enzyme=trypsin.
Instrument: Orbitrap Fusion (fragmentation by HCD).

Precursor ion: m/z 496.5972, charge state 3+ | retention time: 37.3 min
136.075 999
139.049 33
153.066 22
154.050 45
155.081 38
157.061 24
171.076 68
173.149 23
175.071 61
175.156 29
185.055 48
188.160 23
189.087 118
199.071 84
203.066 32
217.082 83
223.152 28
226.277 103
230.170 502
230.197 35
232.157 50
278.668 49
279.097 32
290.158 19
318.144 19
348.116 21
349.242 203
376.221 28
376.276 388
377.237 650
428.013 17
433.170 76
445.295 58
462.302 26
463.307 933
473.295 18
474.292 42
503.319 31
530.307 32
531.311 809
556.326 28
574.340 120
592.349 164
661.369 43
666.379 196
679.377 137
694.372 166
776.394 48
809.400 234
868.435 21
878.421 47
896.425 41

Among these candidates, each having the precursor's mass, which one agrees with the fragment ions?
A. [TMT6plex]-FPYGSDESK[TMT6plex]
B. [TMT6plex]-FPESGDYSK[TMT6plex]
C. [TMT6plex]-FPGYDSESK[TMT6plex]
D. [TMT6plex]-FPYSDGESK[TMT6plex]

C

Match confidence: 0.99
Annotated peaks:
- 376.276: y(1) +K[TMT6plex]
- 463.307: y(2) +S
- 232.157: y(2)++
- 592.349: y(3) +E
- 679.377: y(4) +S
- 377.237: b(1) +[TMT6plex]-F
- 474.292: b(2) +P
- 531.311: b(3) +G
- 694.372: b(4) +Y
- 809.400: b(5) +D
- 896.425: b(6) +S
- 445.295: y(2)-H2O
- 223.152: y(2)-H2O++
- 574.340: y(3)-H2O
- 661.369: y(4)-H2O
- 776.394: y(5)-H2O
- 878.421: b(6)-H2O
- 349.242: a(1)
- 503.319: a(3)
- 666.379: a(4)
- 868.435: a(6)
- 155.081: internal-PG
- 175.071: internal-DS-CO
- 185.055: internal-DS-H2O
- 189.087: internal-SE-CO
- 199.071: internal-SE-H2O
- 203.066: internal-DS
- 217.082: internal-SE
- 279.097: internal-YD
- 318.144: internal-PGY
- 433.170: internal-PGYD
- 136.075: Imm-Y
- 230.170: intact tag